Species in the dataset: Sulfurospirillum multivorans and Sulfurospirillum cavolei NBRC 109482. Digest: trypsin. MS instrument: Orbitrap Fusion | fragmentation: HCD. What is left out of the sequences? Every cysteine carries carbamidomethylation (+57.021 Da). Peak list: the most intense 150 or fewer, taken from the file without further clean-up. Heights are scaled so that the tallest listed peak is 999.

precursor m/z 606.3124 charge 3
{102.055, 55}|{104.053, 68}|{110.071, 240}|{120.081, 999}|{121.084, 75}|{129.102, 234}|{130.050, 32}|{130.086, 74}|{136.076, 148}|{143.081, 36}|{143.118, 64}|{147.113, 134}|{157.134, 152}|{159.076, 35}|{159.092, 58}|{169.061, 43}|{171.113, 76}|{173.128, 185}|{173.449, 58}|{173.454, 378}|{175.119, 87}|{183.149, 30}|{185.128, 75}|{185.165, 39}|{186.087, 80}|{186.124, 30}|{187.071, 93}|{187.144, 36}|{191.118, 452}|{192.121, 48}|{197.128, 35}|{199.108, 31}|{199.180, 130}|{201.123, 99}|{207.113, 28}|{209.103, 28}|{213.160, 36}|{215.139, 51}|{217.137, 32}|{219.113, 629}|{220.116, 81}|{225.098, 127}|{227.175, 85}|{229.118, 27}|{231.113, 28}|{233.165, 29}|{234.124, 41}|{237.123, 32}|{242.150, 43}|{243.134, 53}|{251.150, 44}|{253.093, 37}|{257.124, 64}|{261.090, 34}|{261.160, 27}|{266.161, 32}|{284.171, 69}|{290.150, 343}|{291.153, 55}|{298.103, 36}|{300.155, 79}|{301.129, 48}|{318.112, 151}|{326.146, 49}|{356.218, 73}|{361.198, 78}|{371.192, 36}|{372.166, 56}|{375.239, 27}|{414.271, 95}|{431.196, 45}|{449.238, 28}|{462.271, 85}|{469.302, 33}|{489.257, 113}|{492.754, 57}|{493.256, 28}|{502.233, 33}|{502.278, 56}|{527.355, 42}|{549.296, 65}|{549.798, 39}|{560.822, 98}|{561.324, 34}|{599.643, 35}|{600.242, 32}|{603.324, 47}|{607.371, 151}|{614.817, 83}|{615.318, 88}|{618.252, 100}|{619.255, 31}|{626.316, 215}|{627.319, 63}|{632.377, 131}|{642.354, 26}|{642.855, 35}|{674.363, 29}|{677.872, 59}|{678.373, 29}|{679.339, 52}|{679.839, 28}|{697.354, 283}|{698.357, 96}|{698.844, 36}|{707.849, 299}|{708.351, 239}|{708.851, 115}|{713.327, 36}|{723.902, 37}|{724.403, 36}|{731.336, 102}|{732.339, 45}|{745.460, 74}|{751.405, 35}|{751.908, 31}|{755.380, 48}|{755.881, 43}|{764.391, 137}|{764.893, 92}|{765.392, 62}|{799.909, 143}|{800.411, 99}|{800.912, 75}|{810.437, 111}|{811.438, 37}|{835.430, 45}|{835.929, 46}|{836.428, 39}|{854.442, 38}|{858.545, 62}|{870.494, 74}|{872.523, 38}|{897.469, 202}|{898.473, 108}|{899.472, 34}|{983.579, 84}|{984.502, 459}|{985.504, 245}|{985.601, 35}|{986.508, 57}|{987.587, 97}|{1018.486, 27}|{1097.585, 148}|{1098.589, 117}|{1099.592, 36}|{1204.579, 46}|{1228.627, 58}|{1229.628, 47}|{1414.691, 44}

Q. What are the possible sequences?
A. FAALGEMLSSIAHQWR (0.99)

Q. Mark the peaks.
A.
y1: 175.119
y2: 361.198
y3: 489.257
y4: 626.316
y5: 697.354
y6: 810.437
y7: 897.469
y7^2: 449.238
y8: 984.502
y8^2: 492.754
y9: 1097.585
y9^2: 549.296
y10: 1228.627
y10^2: 614.817
y11^2: 679.339
y12: 1414.691
y12^2: 707.849
y13^2: 764.391
y14^2: 799.909
y15^2: 835.430
b2: 219.113
b3: 290.150
y12-H2O^2: 698.844
y13-H2O^2: 755.380
a2: 191.118
internal-AA: 143.081
internal-LG-CO: 143.118
internal-AL-CO: 157.134
internal-GE-CO: 159.076
internal-GE-H2O: 169.061
internal-LG: 171.113
internal-LS-CO: 173.128
internal-AL: 185.128
internal-GE: 187.071
internal-LS: 201.123
internal-AH: 209.103
internal-ALG: 242.150
internal-EM: 261.090
internal-LGE: 300.155
internal-GEM: 318.112
internal-ALGE: 371.192
internal-LGEM: 431.196
immonium E: 102.055
immonium M: 104.053
immonium H: 110.071
immonium F: 120.081
immonium W: 159.092
immonium F isotope: 121.084
a2 isotope: 192.121
b2 isotope: 220.116
b3 isotope: 291.153
y8^2 isotope: 493.256
y9^2 isotope: 549.798
y10^2 isotope: 615.318
y4 isotope: 627.319
y11^2 isotope: 679.839
y5 isotope: 698.357
y12^2 isotope: 708.351
y12^2 2nd isotope: 708.851
y13-H2O^2 isotope: 755.881
y13^2 isotope: 764.893
y13^2 2nd isotope: 765.392
y14^2 isotope: 800.411
y14^2 2nd isotope: 800.912
y6 isotope: 811.438
y15^2 isotope: 835.929
y15^2 2nd isotope: 836.428
y7 isotope: 898.473
y7 2nd isotope: 899.472
y8 isotope: 985.504
y8 2nd isotope: 986.508
y9 isotope: 1098.589
y9 2nd isotope: 1099.592
y10 isotope: 1229.628

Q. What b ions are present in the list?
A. b2 and b3.

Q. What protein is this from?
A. histidine kinase (SMUL_2607, A0AA86DZ11, Sulfurospirillum multivorans), residues 344 to 359.

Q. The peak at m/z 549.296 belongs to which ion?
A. Ion y9^2 is the peak at m/z 549.296: the last 9 residues (LSSIAHQWR), charge 2+.